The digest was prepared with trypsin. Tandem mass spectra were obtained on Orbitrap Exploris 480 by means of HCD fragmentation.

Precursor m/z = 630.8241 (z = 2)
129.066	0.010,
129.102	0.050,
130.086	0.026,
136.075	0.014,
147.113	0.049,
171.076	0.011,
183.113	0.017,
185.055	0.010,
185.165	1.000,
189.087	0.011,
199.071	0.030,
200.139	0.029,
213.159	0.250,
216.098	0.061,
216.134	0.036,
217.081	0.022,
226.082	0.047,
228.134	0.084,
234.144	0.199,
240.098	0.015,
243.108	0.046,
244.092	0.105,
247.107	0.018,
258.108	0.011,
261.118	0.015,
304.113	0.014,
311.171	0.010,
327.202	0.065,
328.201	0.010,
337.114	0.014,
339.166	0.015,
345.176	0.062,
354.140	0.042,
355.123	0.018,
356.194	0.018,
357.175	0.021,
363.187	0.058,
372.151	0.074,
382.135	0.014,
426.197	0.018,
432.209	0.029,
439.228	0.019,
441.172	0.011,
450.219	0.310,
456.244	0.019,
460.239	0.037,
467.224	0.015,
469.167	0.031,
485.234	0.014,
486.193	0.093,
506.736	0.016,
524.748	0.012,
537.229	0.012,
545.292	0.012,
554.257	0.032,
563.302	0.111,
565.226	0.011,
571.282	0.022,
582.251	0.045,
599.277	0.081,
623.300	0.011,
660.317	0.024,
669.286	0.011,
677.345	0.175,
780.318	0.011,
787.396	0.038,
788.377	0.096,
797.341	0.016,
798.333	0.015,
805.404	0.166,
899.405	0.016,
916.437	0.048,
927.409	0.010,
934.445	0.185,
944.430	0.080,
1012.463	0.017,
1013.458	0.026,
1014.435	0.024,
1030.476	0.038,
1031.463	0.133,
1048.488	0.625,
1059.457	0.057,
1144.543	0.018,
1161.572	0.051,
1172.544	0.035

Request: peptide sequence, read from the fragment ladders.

Neutral mass 1259.634 Da (precursor m/z 630.8241, 2+).

Take water plus a proton (19.018) as the start and read the y series from the C-terminus:
y1 147.113: +128.095 = K
y2 234.144: +87.031 = S
y3 363.187: +129.043 = E
y4 450.219: +87.032 = S
y5 563.302: +113.083 = L/I
y6 677.345: +114.043 = N
y7 805.404: +128.059 = Q
y8 934.445: +129.041 = E
y9 1048.488: +114.043 = N
y10 1161.572: +113.084 = L/I
What is left from the last y ion to MH+: 99.07 = V

The b-ion series, read from the N-terminus, with a start of 1.007 (one proton):
b2 213.159: +212.152 = a gap that may be L/I + V (this step gives no order)
b3 327.202: +114.043 = N
b4 456.244: +129.042 = E

With a calculated mass of 1259.636 Da, VINEQNISESK is the matched peptide. The steps do not tell L from I, so the letters chosen there are not shown by the ladders.

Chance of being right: 99%
Assigned peaks:
| m/z | ion |
|---|---|
| 147.11 | y1 |
| 234.14 | y2 |
| 363.19 | y3 |
| 450.22 | y4 |
| 563.30 | y5 |
| 677.35 | y6 |
| 805.40 | y7 |
| 934.45 | y8 |
| 1048.49 | y9 |
| 524.75 | y9(2+) |
| 1161.57 | y10 |
| 213.16 | b2 |
| 327.20 | b3 |
| 456.24 | b4 |
| 129.10 | y1-H2O |
| 130.09 | y1-NH3 |
| 216.13 | y2-H2O |
| 345.18 | y3-H2O |
| 432.21 | y4-H2O |
| 545.29 | y5-H2O |
| 660.32 | y6-NH3 |
| 787.40 | y7-H2O |
| 788.38 | y7-NH3 |
| 916.44 | y8-H2O |
| 1030.48 | y9-H2O |
| 1031.46 | y9-NH3 |
| 1144.54 | y10-NH3 |
| 185.17 | a2 |
| 189.09 | SE-CO internal |
| 199.07 | SE-H2O internal |
| 200.14 | IN-CO internal |
| 216.10 | NE-CO internal |
| 217.08 | SE internal |
| 226.08 | NE-H2O internal |
| 228.13 | IN internal |
| 240.10 | EQ-H2O internal |
| 243.11 | QN internal |
| 244.09 | NE internal |
| 258.11 | EQ internal |
| 304.11 | SES internal |
| 339.17 | INE-H2O internal |
| 354.14 | NEQ-H2O internal |
| 356.19 | QNI internal |
| 357.18 | INE internal |
| 372.15 | NEQ internal |
| 485.23 | INEQ internal |
| 486.19 | NEQN internal |